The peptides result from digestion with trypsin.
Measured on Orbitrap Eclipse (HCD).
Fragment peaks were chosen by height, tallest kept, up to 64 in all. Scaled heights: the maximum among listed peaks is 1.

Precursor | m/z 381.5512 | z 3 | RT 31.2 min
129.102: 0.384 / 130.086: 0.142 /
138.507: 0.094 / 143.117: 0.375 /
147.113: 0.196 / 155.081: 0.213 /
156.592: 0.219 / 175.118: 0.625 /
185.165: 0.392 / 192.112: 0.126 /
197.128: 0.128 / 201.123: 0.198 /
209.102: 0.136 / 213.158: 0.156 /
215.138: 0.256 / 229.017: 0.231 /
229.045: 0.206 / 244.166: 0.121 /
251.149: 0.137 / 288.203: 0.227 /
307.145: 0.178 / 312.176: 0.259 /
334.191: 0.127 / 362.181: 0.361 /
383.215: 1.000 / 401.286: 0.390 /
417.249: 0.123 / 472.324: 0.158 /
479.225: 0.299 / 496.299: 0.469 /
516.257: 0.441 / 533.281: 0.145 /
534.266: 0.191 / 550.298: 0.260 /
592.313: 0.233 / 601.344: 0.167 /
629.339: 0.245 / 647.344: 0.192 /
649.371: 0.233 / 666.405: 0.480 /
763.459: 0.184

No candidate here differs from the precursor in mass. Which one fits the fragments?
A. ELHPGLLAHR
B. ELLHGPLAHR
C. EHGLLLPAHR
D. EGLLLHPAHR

The answer is A, ELHPGLLAHR. Count of matched b and y ions: 10 for A, 8 for B, 6 for C and 5 for D.

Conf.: almost certain
Ion assignments: 175.118 -> y1, 312.176 -> y2, 156.592 -> y2^2, 383.215 -> y3, 192.112 -> y3^2, 496.299 -> y4, 666.405 -> y6, 763.459 -> y7, 534.266 -> b5, 647.344 -> b6, 649.371 -> y6-NH3, 362.181 -> b3-H2O, 516.257 -> b5-H2O, 629.339 -> b6-H2O, 215.138 -> a2, 155.081 -> PG internal, 209.102 -> AH internal, 251.149 -> LH internal